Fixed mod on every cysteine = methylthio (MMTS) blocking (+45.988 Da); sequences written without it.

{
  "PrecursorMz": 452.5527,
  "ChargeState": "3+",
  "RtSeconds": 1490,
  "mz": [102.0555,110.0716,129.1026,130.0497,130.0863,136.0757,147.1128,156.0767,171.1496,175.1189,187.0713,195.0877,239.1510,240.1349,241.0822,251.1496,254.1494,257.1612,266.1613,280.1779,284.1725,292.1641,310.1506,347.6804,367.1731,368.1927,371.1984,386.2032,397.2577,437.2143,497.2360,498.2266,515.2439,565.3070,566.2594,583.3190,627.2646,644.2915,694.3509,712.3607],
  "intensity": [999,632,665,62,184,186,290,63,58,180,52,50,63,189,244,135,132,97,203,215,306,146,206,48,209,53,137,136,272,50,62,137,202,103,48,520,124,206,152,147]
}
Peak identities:
ion	m/z
y1	147.1128
y2	284.1725
y3	397.2577
y5	583.3190
y5²⁺	292.1641
y6	712.3607
b2	257.1612
b3	386.2032
b4	515.2439
b5	644.2915
y1-H2O	129.1026
y1-NH3	130.0863
y2-H2O	266.1613
y5-H2O	565.3070
y6-H2O	694.3509
y6-H2O²⁺	347.6804
b2-H2O	239.1510
b2-NH3	240.1349
b3-H2O	368.1927
b4-H2O	497.2360
b4-NH3	498.2266
b5-NH3	627.2646
internal EG	187.0713
internal LH	251.1496
internal GELH	437.2143
immonium E	102.0555
immonium H	110.0716
Likeliest peptide: KQEEEEGELHK
ID confidence: 0.99
PTMs: none
Chemical formula: C56H90N16O23
Theoretical neutral mass: 1354.6365 Da
Precursor error: -0.1 ppm
Explained intensity: 78%
Cleavages seen: 8 of 10
Protein match: GLC7-interacting protein 3 (GIP3, Q03016)
Protein positions: 1096-1106
Measured neutral mass: 1354.636 Da

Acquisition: Species sampled: Saccharomyces cerevisiae. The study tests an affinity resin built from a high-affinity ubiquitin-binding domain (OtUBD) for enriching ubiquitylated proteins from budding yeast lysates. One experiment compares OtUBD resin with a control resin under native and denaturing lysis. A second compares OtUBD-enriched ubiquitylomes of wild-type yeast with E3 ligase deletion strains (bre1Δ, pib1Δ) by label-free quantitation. Experimental condition: material: whole cell lysate, affinity pulldown eluate; medium: YPD; time: mid-exponential phase. Digestion protease: trypsin. These spectra were measured on Q Exactive.